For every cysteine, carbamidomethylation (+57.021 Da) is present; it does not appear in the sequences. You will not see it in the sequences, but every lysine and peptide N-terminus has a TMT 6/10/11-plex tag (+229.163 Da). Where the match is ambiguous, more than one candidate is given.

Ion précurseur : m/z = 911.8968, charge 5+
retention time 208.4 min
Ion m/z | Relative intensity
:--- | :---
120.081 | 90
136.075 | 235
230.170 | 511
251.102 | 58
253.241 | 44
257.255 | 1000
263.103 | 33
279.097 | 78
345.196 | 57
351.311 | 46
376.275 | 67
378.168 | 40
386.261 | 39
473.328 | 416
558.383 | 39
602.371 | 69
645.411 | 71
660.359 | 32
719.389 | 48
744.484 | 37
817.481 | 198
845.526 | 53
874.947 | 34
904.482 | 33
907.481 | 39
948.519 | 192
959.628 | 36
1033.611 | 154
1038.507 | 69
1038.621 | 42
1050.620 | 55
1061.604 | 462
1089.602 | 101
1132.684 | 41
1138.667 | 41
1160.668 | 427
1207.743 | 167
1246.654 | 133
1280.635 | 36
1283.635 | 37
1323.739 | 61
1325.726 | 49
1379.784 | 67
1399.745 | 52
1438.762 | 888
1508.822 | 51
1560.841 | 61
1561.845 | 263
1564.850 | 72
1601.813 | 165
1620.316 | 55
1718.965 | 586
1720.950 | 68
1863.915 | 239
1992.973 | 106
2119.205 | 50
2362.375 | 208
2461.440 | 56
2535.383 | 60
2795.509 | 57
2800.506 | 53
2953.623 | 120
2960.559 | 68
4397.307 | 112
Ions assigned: immonium F = 120.081 | immonium Y = 136.075 | tag ion = 230.170 | int(YD-CO) = 251.102 | int(FD) = 263.103 | int(YD) = 279.097 | b1 = 345.196 | y1 = 376.275 | int(VYD) = 378.168 | y2 = 473.328 | int(SLK) = 558.383 | y3 = 602.371 | int(SSLK) = 645.411 | b3 = 817.481 | b10 2+ = 874.947 | b4 = 948.519 | y4 = 959.628 | a5 = 1033.611 | b13-H2O 2+ = 1038.507 | y12 2+ = 1038.621 | b5 = 1061.604 | a6 = 1132.684 | y14 2+ = 1138.667 | b6 = 1160.668 | y6 = 1207.743 | b7 = 1323.739 | y8 = 1379.784 | b8 = 1438.762 | y9 = 1508.822 | b9 = 1601.813 | y11 = 1718.965 | b11 = 1863.915 | b12 = 1992.973
Peptide matches:
* DKDMIVYDYFDETVSSLKPLEGDFTKEPK (confident)
Molecular formula: C194[13C]20H333N38[15N]5O62S; Theoretical neutral mass: 4554.4470 Da; Intensity explained: 65%; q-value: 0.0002; Source protein: Beta/gamma crystallin 'Greek key' domain-containing protein (MGAL_10B016810, A0A8B6BM26); Taxon: Mytilus galloprovincialis; Order not fixed by the main ion series: K2-D3, T13-S15, S16-L17, P19-L20, G22-D23, F24-T25

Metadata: Species of origin: Mytilus galloprovincialis. Conditions of this sample: run type: fraction series; material: gills; mixed conditions: control, solvent control (acetone) and TDCPP 10 µg/L at 7 and 28 days; extract: high pH reversed-phase peptide fraction; fraction: fraction 7. Proteolysis: trypsin. The instrument in this experiment was LTQ Orbitrap Elite.